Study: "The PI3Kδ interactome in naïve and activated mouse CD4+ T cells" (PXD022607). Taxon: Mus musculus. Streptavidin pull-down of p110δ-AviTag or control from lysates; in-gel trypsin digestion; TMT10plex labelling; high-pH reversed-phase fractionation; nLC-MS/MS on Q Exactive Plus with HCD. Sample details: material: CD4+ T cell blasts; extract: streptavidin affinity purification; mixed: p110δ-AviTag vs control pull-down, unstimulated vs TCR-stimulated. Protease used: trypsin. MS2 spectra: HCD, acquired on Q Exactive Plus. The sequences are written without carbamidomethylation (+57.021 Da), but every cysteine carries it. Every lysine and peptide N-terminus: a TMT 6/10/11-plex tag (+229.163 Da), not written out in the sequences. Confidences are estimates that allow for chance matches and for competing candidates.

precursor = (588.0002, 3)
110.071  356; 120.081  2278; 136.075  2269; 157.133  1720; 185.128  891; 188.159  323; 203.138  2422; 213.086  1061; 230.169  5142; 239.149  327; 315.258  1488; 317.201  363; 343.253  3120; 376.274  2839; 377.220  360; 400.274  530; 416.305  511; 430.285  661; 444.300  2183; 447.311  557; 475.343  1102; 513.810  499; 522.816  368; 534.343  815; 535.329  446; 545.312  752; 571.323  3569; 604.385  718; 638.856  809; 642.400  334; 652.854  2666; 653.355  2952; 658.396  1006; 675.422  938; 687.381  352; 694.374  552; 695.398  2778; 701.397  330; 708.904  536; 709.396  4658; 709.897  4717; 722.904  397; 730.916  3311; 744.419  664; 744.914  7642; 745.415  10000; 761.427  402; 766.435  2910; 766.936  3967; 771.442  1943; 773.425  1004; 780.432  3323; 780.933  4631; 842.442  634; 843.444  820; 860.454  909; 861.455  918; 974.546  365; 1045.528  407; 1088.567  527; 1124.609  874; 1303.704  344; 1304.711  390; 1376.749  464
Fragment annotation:
203.138 y2 +IA
343.253 b1 +L
444.300 b2 +T
642.400 b4 +PT
771.442 b5 +E
513.810 b7++ +VR
571.323 b8++ +D
1304.711 b9 +Y
652.854 b9++
709.396 b10++ +L
744.914 b11++ +A
780.432 b12++ +A
185.128 y2-H2O
1124.609 b8-NH3
315.258 a1
416.305 a2
136.075 Y immonium
230.169 cleaved tag
653.355 b9++ isotope
709.897 b10++ isotope
745.415 b11++ isotope
780.933 b12++ isotope
Putative peptide: LTPTEVRDYLAAIA
Match confidence: confident
Competing matches: -
Mods: only the fixed ones
Calculated monoisotopic mass: 1760.9875 Da
Matched intensity: 62%
Cleavages seen: 10 of 13
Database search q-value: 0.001
Species: Mus musculus
Residues the ladder does not order: P3-T4, V6-R7, I13-A14